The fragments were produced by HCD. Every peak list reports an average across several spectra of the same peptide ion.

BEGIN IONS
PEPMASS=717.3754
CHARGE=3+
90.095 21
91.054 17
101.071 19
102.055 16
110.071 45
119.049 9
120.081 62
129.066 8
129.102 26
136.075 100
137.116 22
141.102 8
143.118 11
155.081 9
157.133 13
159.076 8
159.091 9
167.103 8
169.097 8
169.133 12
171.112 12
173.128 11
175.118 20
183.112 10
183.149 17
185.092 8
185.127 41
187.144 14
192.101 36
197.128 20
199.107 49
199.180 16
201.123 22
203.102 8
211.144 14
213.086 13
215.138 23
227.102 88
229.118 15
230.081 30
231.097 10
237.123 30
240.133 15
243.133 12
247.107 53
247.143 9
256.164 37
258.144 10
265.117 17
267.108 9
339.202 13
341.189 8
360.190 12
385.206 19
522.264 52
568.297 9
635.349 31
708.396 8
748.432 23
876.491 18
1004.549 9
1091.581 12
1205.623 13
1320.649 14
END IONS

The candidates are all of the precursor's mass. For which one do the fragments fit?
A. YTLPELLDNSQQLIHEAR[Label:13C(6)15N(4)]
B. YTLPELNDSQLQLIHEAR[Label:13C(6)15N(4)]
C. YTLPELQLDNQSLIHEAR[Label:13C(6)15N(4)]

Candidate A. b and y ions matched in the spectrum: 12 for A, 8 for B and 7 for C.

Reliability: 0.99
Fragment ions: y1 at 185.13, y2 at 256.16, y3 at 385.21, y4 at 522.26, y5 at 635.35, y6 at 748.43, y7 at 876.49, y8 at 1004.55, y9 at 1091.58, y10 at 1205.62, y11 at 1320.65, b2 at 265.12, b2-H2O at 247.11, b3-H2O at 360.19, a2 at 237.12, int(PELLD) at 568.30, Imm-Q at 101.07, Imm-E at 102.06, Imm-H at 110.07, Imm-Y at 136.08